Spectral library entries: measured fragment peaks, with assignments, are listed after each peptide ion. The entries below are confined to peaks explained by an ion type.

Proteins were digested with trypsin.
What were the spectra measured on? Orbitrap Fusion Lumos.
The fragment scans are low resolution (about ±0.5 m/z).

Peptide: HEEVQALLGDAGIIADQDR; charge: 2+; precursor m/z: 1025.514
mz[175.1]=86 <y1>
mz[239.1]=36 <a2>
mz[249.1]=24 <b2-H2O>
mz[267.2]=100 <b2>
mz[378.1]=59 <b3-H2O>
mz[396.2]=54 <b3>
mz[418.3]=83 <y3>
mz[419.2]=16 <y3 iso1>
mz[495.2]=59 <b4>
mz[533.2]=26 <y4>
mz[604.3]=28 <y5>
mz[623.3]=33 <b5>
mz[666.3]=17 <a6>
mz[694.4]=61 <b6>
mz[695.2]=20 <b6 iso1>
mz[714.4]=69 <y14^2>
mz[717.4]=26 <y6>
mz[779.3]=22 <a7>
mz[807.4]=56 <b7>
mz[808.3]=18 <b7 iso1>
mz[830.4]=19 <y7>
mz[887.6]=23 <y8>
mz[920.5]=22 <b8>
mz[958.5]=82 <y9>
mz[1073.4]=27 <y10>
mz[1130.6]=63 <y11>
mz[1131.4]=19 <y11 iso1>
mz[1243.6]=34 <y12>
Probability correct: 99%

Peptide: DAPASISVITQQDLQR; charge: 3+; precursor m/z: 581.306
mz[159.1]=86 <a2>
mz[175.2]=35 <y1>
mz[187.1]=47 <b2>
mz[256.1]=32 <a3>
mz[284.2]=13 <b3>
mz[303.2]=25 <y2>
mz[355.2]=19 <b4>
mz[394.4]=15 <y6^2>
mz[416.3]=52 <y3>
mz[417.3]=13 <y3 iso1>
mz[424.3]=18 <b5-H2O>
mz[442.3]=12 <b5>
mz[531.3]=60 <y4>
mz[532.3]=21 <y4 iso1>
mz[537.3]=71 <b6-H2O>
mz[538.3]=29 <b6-H2O iso1>
mz[555.3]=39 <b6>
mz[556.3]=16 <b6 iso1>
mz[624.3]=15 <b7-H2O>
mz[659.3]=94 <y5>
mz[660.3]=43 <y5 iso1>
mz[770.4]=29 <y6-NH3>
mz[787.4]=60 <y6>
mz[788.4]=34 <y6 iso1>
mz[871.4]=14 <y7-NH3>
mz[888.4]=100 <y7>
mz[889.4]=63 <y7 iso1>
mz[1001.6]=26 <y8>
mz[1002.5]=19 <y8 iso1>
Probability correct: 99%